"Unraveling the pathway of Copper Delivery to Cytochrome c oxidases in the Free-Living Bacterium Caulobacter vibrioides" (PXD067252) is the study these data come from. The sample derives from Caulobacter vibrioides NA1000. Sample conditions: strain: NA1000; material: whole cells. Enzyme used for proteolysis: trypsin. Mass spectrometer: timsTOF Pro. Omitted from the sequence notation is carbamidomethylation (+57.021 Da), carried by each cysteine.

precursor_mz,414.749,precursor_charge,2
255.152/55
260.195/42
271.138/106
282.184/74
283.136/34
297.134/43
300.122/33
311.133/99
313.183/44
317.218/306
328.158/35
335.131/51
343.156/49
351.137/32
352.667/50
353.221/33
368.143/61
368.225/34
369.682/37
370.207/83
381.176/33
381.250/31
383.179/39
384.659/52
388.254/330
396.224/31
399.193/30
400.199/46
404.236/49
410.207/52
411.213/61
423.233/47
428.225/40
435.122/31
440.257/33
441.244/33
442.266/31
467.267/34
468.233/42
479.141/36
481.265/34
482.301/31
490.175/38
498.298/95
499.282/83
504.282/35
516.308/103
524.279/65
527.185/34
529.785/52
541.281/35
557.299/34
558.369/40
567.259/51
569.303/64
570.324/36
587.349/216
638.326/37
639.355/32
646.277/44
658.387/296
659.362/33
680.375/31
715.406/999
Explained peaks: y8 715.406 | y4 388.254 | y3 317.218 | y7 658.387 | y6 587.349 | internal-AAQ 271.138 | y5 516.308 | internal-QAGL 370.207 | y5-NH3 499.282 | b7 569.303 | b5-H2O 423.233 | b4 313.183 | y2 260.195 | y6-NH3 570.324 | internal-GAAQ 328.158 | b5 441.244
Best hit: LGAAQAGLK
Confidence: 99%
Competing matches: none
Modifications: none; Bond coverage: 7 of 8; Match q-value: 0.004; Protein's organism: Caulobacter vibrioides; Peptide ends: one end was not made by the enzyme; Stretches of unproven order: L8-K9